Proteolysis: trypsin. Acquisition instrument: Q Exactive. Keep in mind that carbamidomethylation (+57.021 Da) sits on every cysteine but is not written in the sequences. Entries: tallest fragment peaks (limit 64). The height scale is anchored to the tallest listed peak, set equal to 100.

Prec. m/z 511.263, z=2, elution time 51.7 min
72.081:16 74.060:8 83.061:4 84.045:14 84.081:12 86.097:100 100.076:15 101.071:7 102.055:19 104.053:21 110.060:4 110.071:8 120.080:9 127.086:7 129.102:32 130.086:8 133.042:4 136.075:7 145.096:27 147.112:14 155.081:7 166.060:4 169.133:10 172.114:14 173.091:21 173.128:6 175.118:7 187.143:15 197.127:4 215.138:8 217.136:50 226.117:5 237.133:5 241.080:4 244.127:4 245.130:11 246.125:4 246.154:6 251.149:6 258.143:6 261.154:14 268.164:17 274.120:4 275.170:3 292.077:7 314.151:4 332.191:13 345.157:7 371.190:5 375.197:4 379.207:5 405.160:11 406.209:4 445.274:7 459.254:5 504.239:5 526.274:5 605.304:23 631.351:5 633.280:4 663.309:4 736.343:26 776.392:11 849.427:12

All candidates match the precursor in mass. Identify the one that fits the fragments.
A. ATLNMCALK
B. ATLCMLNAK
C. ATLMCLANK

Selected: C, ATLMCLANK.

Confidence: 0.99
Fragment ions: 86.097: Imm-L/I; 217.136: internal LM-CO; 129.102: y1-H2O; 145.096: a2; 736.343: y6; 605.304: y5; 104.053: Imm-M; 173.091: b2; 268.164: b3-H2O; 187.143: internal TL-CO; 261.154: y2; 147.112: y1; 332.191: y3; 84.081: Imm-K-NH3; 849.427: y7; 405.160: internal LMC; 245.130: internal LM; 74.060: Imm-T; 215.138: internal TL; 130.086: y1-NH3; 155.081: b2-H2O; 345.157: internal CLA; 445.274: y4; 292.077: internal MC; 274.120: internal CL; 197.127: internal TL-H2O; 246.125: internal CL-CO; 133.042: Imm-C(cam); 244.127: y2-NH3